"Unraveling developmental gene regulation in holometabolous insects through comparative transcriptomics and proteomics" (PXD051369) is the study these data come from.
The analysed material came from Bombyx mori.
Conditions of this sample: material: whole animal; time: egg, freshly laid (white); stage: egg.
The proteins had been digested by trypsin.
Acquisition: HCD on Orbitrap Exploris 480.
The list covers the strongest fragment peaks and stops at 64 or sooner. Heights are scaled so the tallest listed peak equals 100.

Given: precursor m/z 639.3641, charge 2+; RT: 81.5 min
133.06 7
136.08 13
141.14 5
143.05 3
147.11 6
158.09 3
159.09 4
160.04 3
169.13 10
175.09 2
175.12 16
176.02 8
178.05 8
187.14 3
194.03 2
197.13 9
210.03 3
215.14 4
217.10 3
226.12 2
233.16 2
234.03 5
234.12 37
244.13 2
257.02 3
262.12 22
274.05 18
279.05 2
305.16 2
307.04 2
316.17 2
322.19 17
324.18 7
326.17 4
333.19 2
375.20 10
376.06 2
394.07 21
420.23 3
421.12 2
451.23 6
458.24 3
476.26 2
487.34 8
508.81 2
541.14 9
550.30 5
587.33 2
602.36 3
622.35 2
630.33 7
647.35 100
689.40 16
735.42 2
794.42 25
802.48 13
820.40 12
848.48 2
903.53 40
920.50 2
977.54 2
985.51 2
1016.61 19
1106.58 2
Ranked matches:
1. NFITISDALKR, 99%
PTMs: none | Formula: C57H96N16O17 | Calculated mass: 1276.7139 Da | Precursor error: -0.2 ppm | Share of listed intensity explained: 34% | Cleavages seen: 7 of 10 | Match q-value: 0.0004 | Residues whose order the peaks leave open: N1-F2, A8-K10
Ion assignments:
175.12  y1
487.34  y4
602.36  y5
689.40  y6
802.48  y7
903.53  y8
1016.61  y9
508.81  y9 2+
262.12  b2
375.20  b3
476.26  b4
158.09  y1-NH3
458.24  b4-H2O
234.12  a2